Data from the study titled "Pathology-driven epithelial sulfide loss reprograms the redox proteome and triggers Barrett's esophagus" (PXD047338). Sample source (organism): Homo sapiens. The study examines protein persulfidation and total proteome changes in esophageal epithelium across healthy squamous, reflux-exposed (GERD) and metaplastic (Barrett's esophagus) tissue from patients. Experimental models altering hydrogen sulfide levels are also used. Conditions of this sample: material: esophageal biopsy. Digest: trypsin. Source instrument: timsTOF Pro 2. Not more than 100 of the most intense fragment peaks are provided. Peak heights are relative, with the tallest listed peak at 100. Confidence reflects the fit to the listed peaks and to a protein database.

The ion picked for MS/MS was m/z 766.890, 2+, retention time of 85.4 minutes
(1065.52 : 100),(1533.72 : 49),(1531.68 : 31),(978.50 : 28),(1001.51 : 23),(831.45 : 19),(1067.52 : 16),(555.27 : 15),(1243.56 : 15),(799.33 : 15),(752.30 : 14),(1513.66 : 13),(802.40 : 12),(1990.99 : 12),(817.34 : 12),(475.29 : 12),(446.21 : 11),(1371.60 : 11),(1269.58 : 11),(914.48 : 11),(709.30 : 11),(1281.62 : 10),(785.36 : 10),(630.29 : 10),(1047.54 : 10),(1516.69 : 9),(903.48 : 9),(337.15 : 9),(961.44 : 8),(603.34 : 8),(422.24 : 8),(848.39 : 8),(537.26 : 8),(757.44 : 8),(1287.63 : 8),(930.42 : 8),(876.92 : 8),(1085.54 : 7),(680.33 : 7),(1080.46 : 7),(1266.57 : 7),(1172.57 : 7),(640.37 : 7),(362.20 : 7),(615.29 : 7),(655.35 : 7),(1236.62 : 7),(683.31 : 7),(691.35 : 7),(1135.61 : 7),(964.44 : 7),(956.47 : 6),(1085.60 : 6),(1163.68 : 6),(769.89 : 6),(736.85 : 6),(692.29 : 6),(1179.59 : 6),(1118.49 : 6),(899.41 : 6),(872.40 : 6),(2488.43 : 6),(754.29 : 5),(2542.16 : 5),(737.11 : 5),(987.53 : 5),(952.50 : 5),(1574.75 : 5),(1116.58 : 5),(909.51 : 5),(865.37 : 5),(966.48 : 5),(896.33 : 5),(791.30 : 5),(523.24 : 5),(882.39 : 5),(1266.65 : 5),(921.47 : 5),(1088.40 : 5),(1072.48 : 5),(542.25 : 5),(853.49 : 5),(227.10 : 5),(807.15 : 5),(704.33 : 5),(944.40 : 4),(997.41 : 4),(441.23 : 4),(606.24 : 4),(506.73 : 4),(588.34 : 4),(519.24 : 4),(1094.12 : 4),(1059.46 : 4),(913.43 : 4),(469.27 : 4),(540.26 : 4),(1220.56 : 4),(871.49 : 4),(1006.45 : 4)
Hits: {"[-17.0265]-QVGSISM[+15.9949]DLQLTNK": "99%"}
Elemental formula: C64H109N17O24S
Matched intensity: 27%
Bonds covered: 7 of 13
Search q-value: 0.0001
Ion assignments: b4-H2O at 337.15 | y3 at 362.20 | y4 at 475.29 | b6-H2O at 537.26 | b6 at 555.27 | y5 at 603.34 | b8-H2O at 799.33 | b8 at 817.34 | y7 at 831.45 | y8-CH4SO at 914.48 | b9 at 930.42 | y8 at 978.50 | y9 at 1065.52